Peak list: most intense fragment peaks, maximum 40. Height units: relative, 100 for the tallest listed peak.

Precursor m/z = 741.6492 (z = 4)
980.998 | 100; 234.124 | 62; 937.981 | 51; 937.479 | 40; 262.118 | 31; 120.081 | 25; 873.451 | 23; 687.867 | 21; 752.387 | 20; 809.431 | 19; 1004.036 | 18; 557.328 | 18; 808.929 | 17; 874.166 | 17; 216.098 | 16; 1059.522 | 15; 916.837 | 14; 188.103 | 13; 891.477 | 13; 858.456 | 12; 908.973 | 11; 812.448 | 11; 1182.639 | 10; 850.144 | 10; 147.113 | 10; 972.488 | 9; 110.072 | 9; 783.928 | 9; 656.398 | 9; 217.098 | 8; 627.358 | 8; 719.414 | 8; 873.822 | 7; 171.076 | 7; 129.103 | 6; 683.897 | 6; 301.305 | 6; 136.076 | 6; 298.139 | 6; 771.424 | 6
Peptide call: NTEAIGNEVTRLVRLDPGAVSDVPEAIK
P(correct): 0.90
Runners-up: -
Mods: none; Intensity explained: 27%; Bonds covered: 12 of 27; Protein match: Phosphatidylinositol 4-kinase alpha (Pi4ka, E9Q3L2); Order taken from the database: N1-T2, G6-V13, R14-D16, P17-A19, P24-I27
Fragment matches:
m/z 129.103: y1-H2O
m/z 147.113: y1
m/z 188.103: a2
m/z 216.098: b2
m/z 298.139: PEA internal
m/z 557.328: y5
m/z 656.398: y6
m/z 771.424: y7
m/z 783.928: y15 2+
m/z 812.448: y23 3+
m/z 850.144: y24 3+
m/z 858.456: y8
m/z 873.822: y25 3+
m/z 891.477: b16 2+
m/z 916.837: y26 3+
m/z 1004.036: b19 2+
m/z 1182.639: y12

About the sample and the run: In terms of species, the sample is from Mus musculus. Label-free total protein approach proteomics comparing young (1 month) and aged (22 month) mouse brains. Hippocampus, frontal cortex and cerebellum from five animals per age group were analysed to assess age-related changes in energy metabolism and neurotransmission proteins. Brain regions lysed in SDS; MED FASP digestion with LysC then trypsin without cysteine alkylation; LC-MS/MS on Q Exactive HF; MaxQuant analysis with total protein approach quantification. Recorded for this sample: strain: C57BL/10J; extract: SDS lysate, MED FASP LysC and trypsin digest. The proteins had been digested by trypsin. Acquired on Q Exactive HF with HCD.